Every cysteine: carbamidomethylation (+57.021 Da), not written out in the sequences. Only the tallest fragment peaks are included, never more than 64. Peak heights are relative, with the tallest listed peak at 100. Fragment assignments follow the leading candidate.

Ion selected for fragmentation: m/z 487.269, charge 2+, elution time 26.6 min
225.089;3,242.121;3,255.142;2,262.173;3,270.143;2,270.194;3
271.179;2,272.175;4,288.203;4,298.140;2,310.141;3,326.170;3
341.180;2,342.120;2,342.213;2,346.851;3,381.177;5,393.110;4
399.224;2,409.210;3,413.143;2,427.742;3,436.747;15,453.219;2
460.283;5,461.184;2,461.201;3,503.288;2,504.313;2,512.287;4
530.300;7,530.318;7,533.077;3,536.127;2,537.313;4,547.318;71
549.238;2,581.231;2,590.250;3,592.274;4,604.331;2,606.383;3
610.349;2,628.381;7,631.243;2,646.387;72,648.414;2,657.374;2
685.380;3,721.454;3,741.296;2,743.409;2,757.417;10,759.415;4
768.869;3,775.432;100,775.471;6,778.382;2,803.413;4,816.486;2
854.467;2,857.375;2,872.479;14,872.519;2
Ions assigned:
y2-18 270.194
y2-17 271.179
y2 288.203
b3-18 310.141
internal PEV 326.170
y3-17 342.213
b4-18 409.210
y8-18^2 427.742
y8^2 436.747
y4 460.283
y5-17 530.300
y5 547.318
y6-18 628.381
y6 646.387
y7-18 757.417
y7 775.432
y8-18 854.467
y8 872.479
Rank 1: TPEVSTALR (99%)
Chemical formula: C41H72N12O15 | Calculated monoisotopic mass: 972.5240 Da | Bonds covered: 6 of 8 | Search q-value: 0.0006 | From protein: Lipocalin (LIPO, B5XCL8) | Location: 144-152 | Measured neutral mass: 972.523 Da

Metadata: Proteolysis: trypsin. Mass spectrometer used: timsTOF Pro.